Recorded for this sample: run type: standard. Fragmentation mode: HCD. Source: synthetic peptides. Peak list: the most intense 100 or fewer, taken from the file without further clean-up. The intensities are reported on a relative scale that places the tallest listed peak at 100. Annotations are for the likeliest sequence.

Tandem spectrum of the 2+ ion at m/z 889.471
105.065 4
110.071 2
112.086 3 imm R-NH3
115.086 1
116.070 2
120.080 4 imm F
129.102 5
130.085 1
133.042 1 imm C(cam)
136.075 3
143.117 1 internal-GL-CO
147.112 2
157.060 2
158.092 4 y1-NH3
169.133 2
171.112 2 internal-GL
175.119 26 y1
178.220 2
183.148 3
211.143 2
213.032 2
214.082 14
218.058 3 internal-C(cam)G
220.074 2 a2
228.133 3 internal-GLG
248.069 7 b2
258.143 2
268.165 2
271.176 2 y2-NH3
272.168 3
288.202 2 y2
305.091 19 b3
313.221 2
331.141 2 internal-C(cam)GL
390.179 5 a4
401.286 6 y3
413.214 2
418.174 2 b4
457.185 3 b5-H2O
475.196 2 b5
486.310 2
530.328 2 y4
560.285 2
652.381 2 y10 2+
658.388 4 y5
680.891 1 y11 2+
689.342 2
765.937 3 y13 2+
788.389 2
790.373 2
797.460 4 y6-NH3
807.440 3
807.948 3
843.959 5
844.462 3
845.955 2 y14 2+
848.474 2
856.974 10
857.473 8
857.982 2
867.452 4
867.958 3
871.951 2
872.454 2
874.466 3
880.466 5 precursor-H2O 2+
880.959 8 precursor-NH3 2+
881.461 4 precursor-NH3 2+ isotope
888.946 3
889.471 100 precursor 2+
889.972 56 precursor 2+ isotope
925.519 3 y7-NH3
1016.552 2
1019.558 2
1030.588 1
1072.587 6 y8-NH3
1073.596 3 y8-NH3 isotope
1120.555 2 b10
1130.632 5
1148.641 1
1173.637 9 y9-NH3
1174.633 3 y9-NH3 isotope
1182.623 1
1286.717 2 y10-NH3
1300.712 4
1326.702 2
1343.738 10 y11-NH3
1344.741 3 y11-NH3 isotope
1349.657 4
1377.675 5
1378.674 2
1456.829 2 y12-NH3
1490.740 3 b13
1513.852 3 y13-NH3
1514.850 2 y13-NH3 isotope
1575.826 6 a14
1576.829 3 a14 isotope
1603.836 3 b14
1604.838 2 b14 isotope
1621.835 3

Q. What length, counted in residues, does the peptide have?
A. It has 15 residues.

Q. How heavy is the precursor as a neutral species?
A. Take the m/z, subtract 1.00728, multiply what remains by 2, and you get 1776.927 Da.

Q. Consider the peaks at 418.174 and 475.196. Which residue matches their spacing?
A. The peaks are 57.022 apart, matching glycine (G) with residue mass 57.021.

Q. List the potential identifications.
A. SC(cam)GLGLTFQRQELLR (99%)

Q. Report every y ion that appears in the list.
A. y1, y2, y3, y4, y5, y10, y11, y13 and y14.